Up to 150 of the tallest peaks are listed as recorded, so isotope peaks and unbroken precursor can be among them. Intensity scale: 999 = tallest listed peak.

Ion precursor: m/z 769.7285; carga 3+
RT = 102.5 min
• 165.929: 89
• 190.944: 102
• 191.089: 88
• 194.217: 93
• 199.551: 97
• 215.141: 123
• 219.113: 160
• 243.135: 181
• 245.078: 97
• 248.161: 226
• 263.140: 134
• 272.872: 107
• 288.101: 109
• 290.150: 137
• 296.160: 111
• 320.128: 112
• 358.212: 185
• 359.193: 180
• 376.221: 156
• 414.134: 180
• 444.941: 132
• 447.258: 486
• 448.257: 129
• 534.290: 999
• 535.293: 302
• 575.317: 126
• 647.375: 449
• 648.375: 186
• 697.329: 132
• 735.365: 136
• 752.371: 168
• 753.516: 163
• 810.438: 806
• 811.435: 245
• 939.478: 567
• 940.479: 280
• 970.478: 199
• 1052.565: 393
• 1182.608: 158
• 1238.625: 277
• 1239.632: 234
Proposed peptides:
1. MSSYLVAFAVGELEYISAQTK | 0.99
Mods: none
Elemental formula: C105H163N23O33S
Matched intensity: 78%
Cleavages seen: 11 of 20
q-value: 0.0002
Order not fixed by the main ion series: M1-A7, F8-A9, G11-E12, T20-K21
Interpreted peaks: y2 = 248.161, y3 = 376.221, y4 = 447.258, y5 = 534.290, y6 = 647.375, y7 = 810.438, y8 = 939.478, y9 = 1052.565, y11 = 1238.625, b7 = 752.371, b9 = 970.478, y3-H2O = 358.212, y3-NH3 = 359.193, b3-H2O = 288.101, int. EL-CO = 215.141, int. AF = 219.113, int. EL = 243.135, int. AFA = 290.150, y4 M+1 = 448.257, y5 M+1 = 535.293, y6 M+1 = 648.375, y7 M+1 = 811.435, y8 M+1 = 940.479, y11 M+1 = 1239.632

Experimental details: The runs appear to be proteomic (1 µg total) injections of what may be sand samples, possibly extracted with acetic acid. They fall into two groups (e1 and e2) with three runs each. Proteolysis was carried out with trypsin. The method of fragmentation was HCD.